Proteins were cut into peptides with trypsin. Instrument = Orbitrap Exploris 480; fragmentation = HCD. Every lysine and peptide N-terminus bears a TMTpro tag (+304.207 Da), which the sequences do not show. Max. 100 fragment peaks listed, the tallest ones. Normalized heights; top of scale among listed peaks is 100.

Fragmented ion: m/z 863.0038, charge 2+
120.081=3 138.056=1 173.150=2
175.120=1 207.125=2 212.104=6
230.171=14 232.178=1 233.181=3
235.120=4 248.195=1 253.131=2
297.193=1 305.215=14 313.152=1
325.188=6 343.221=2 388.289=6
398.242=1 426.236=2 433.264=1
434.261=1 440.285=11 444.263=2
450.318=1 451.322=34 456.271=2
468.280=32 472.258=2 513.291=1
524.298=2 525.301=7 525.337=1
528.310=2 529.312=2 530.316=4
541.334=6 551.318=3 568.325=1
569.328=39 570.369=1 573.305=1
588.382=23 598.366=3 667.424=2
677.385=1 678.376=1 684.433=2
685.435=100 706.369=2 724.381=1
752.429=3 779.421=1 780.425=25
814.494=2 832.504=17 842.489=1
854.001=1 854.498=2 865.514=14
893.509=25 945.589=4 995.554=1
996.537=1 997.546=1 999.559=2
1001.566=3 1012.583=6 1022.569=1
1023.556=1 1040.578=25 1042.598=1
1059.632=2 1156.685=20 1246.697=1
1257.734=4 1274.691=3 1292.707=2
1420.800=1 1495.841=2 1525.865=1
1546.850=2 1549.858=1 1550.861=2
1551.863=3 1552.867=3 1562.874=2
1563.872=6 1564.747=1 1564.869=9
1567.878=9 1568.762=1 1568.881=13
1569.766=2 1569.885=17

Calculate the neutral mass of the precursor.
The m/z less the proton mass (1.00728), all multiplied by 2, is 1723.993 Da.

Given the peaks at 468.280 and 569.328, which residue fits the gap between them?
Gap of 101.048 observed, consistent with residue mass 101.048 for threonine (T).

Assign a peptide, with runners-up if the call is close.
YTPNIFPHK
How sure: high
Lower-ranked matches: n/a

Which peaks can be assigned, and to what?
120.081 = immonium F, 207.125 = internal PH-CO, 212.104 = internal PN, 235.120 = internal PH, 305.215 = whole tag, 313.152 = internal TPN, 325.188 = internal PNI, 426.236 = internal TPNI, 440.285 = a(1), 451.322 = y(1), 468.280 = b(1), 472.258 = internal PNIF, 530.316 = y(6)++, 541.334 = a(2), 551.318 = b(2)-H2O, 569.328 = b(2), 570.369 = y(2)-H2O, 588.382 = y(2), 667.424 = y(3)-H2O, 685.435 = y(3), 706.369 = internal PNIFPH, 752.429 = a(4), 780.425 = b(4), 814.494 = y(4)-H2O, 832.504 = y(4), 854.001 = p-H2O++, 854.498 = p-NH3++, 865.514 = a(5), 893.509 = b(5), 945.589 = y(5), 1012.583 = a(6), 1022.569 = b(6)-H2O, 1023.556 = b(6)-NH3, 1040.578 = b(6), 1042.598 = y(6)-NH3, 1059.632 = y(6), 1156.685 = y(7), 1246.697 = a(8), 1257.734 = y(8), 1274.691 = b(8)

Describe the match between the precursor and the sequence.
That is an error of +1.4 ppm, since the calculated m/z is 863.0026.

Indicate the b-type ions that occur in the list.
b1, b2, b4, b5, b6 and b8.

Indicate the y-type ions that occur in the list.
y1, y2, y3, y4, y5, y6, y7 and y8.